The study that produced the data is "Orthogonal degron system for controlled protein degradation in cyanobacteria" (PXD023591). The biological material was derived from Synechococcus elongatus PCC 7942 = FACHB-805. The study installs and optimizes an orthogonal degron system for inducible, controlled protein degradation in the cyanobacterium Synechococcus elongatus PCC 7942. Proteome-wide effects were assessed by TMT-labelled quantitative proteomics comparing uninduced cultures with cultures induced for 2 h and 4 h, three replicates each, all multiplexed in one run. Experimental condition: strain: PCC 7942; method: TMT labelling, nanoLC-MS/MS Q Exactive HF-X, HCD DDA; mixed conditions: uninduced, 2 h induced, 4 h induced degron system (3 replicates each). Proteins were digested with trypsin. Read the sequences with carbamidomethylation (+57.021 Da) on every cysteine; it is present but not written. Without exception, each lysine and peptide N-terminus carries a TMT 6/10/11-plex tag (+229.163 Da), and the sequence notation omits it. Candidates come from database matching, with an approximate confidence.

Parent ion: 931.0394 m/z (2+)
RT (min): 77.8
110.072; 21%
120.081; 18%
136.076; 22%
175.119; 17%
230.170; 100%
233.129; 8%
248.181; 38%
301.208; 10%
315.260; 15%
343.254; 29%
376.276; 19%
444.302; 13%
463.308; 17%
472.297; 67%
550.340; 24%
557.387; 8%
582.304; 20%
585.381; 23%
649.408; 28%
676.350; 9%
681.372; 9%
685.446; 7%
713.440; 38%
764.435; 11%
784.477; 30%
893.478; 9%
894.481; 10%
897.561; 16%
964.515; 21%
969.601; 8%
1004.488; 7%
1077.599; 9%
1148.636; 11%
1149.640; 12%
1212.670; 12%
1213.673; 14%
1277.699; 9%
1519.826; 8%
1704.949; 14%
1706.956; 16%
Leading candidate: LEIQAIAEDVSSK (near certain, 99%)
Mods: only the fixed ones
Theoretical neutral mass: 1860.0610 Da
Precursor mass error: +1.7 ppm
Intensity explained: 69%
Cleavages seen: 12 of 12
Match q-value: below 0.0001
Protein: Cytochrome b6 (petB, Q54711)
Protein positions: 12-24
Labelled peaks:
- 230.17: whole tag
- 315.26: a1
- 343.25: b1
- 376.28: y1
- 444.30: a2
- 463.31: y2
- 472.30: b2
- 550.34: y3
- 557.39: a3
- 585.38: b3
- 649.41: y4
- 685.45: a4
- 713.44: b4
- 764.44: y5
- 784.48: b5
- 893.48: y6
- 897.56: b6
- 964.52: y7
- 1077.60: y8
- 1148.64: y9
- 1149.64: y9 13C
- 1212.67: b9
- 1213.67: b9 13C